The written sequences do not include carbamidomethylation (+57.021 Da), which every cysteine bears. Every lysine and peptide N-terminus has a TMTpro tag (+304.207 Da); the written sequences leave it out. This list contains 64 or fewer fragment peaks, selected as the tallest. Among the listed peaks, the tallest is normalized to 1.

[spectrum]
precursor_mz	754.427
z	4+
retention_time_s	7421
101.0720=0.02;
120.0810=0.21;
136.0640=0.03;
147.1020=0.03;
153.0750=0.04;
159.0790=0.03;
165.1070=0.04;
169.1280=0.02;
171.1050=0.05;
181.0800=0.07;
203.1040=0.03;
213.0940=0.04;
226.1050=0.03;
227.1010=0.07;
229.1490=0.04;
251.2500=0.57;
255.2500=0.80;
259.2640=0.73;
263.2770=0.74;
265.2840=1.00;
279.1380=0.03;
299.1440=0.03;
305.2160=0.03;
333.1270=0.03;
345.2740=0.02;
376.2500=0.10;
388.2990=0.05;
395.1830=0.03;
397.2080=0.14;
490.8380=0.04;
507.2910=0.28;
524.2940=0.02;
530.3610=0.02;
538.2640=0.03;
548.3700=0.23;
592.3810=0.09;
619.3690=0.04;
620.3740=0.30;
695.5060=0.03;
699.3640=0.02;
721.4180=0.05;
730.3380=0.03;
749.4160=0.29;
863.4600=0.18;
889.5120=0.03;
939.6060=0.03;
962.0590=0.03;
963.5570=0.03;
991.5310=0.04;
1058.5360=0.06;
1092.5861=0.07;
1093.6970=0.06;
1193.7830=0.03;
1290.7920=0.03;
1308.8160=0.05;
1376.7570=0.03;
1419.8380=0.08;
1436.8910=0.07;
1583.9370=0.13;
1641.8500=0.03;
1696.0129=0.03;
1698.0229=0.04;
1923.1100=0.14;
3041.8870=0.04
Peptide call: AMLENQTPELFQDVNKPK [99%]
Chemical formula: C116[13C]21H223N27[15N]6O39S
Backbone bonds with an ion: 11 of 17
Precursor neutral mass: 3013.679 Da
Termini: one end was not made by the enzyme
Peak assignments: 548.3700 [y(2)+ +PK], 490.8380 [y(3)++ +K], 1193.7830 [y(5)+ +VN], 1308.8160 [y(6)+ +D], 1583.9370 [y(8)+ +FQ], 1923.1100 [y(11)+ +PEL], 962.0590 [y(11)++], 376.2500 [b(1)+ +A], 507.2910 [b(2)+ +M], 620.3740 [b(3)+ +L], 749.4160 [b(4)+ +E], 863.4600 [b(5)+ +N], 530.3610 [y(2)-H2O+], 1290.7920 [y(6)-H2O+], 1419.8380 [y(7)-NH3+], 592.3810 [a(3)+], 721.4180 [a(4)+], 730.3380 [int PELFQD], 101.0720 [imm. Q], 120.0810 [imm. F], 305.2160 [cleaved tag]

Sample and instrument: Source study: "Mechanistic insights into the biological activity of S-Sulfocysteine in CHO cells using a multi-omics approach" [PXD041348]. Species sampled: Cricetulus griseus. Protein digestion was performed with trypsin. The mass spectrometer was timsTOF Pro.